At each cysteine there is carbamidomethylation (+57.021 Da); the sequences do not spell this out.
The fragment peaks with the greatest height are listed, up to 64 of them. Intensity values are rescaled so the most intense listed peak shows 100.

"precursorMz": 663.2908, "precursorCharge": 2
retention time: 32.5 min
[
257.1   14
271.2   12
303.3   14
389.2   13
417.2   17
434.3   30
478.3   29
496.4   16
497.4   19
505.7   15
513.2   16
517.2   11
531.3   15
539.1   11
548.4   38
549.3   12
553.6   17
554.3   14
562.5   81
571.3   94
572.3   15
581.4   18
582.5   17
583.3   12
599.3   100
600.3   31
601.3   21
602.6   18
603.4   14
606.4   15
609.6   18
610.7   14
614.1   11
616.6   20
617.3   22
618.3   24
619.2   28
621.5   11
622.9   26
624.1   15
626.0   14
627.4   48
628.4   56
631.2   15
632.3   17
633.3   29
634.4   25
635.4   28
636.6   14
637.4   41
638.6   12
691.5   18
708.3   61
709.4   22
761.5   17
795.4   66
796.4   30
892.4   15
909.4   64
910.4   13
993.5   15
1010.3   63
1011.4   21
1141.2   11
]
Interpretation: ALMTNSCNMQR (99%)
Formula: C50H88N18O18S3 | Calculated monoisotopic mass: 1324.5686 Da | Mass error: -1.2 ppm | Intensity explained: 38% | Bond coverage: 8 of 10 | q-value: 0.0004 | Organism: Trypanosoma cruzi
Fragment annotation: y2 303.3 | b4 417.2 | y3 434.3 | y8++ 505.7 | b5-H2O 513.2 | b5 531.3 | y4 548.4 | y4 M+1 549.3 | y9++ 571.3 | b6 618.3 | y5 708.3 | y5 M+1 709.4 | y6 795.4 | y6 M+1 796.4 | b8 892.4 | y7 909.4 | y7 M+1 910.4 | y8 1010.3 | y8 M+1 1011.4

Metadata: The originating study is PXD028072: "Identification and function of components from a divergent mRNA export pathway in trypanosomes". The specimen is from Trypanosoma cruzi Dm28c. The study looks for protein interactors of the mRNA export factors TcSub2 and TceIF4AIII in Trypanosoma cruzi, to find new parts of the trypanosome mRNA maturation and export machinery. Each bait purification is paired with a wild-type control purification. Recorded for this sample: strain: Dm28c; genotype: wild type. The digest was prepared with trypsin. Measured on LTQ Orbitrap XL ETD. The fragment scans are low resolution (about ±0.5 m/z).